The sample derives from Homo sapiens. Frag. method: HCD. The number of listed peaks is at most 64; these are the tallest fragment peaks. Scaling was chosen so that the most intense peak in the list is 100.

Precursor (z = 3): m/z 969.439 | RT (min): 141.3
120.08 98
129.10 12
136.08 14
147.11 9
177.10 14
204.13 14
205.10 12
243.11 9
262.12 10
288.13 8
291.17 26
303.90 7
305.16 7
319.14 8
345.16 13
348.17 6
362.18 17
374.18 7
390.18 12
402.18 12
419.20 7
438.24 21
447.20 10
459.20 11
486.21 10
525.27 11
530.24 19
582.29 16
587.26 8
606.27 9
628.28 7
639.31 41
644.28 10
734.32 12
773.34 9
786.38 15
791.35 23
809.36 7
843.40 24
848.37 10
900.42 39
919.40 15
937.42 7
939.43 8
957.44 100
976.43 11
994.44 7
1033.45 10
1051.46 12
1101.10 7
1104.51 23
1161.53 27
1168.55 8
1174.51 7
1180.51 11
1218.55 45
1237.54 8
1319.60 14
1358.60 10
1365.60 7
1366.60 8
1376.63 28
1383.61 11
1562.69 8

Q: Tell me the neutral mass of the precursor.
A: It comes to 2905.295 Da, via (m/z − 1.00728) × 3.

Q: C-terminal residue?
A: Lysine, i.e. K.

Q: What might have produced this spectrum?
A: GAGGFGTGGFGAGGFGAGFGTGGFGGGFGGSFSGK (prob. 99%)

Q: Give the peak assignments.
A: 120.08: immonium F, 129.10: y1-H2O, 147.11: y1, 177.10: int. GF-CO, 204.13: y2, 205.10: int. GF, 243.11: b4, 262.12: int. GGF, 291.17: y3, 319.14: int. GGFG, 362.18: a5, 390.18: b5, 419.20: a6, 438.24: y4, 447.20: b6, 525.27: y5, 530.24: b7-H2O, 582.29: y6, 587.26: b8-H2O, 639.31: y7, 644.28: b9-H2O, 786.38: y8, 791.35: b10-H2O, 809.36: b10, 843.40: y9, 848.37: b11-H2O, 900.42: y10, 919.40: b12-H2O, 937.42: b12, 939.43: y11-H2O, 957.44: y11, 976.43: b13-H2O, 994.44: b13, 1033.45: b14-H2O, 1051.46: b14, 1104.51: y12, 1161.53: y13, 1180.51: b15-H2O, 1218.55: y14, 1237.54: b16-H2O, 1319.60: y15, 1358.60: y16-H2O, 1365.60: b18-H2O, 1366.60: b18-H2O iso1, 1376.63: y16, 1383.61: b18, 1562.69: y18-H2O

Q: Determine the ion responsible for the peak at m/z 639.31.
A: m/z 639.31 is y7: the last 7 residues (GGSFSGK), charge 1+.

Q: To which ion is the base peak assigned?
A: m/z 957.44 is due to y11, that is, the last 11 residues (GGGFGGSFSGK), charge 1+.

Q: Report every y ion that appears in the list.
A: y1, y2, y3, y4, y5, y6, y7, y8, y9, y10, y11, y12, y13, y14, y15 and y16.

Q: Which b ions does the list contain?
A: b4, b5, b6, b10, b12, b13, b14 and b18.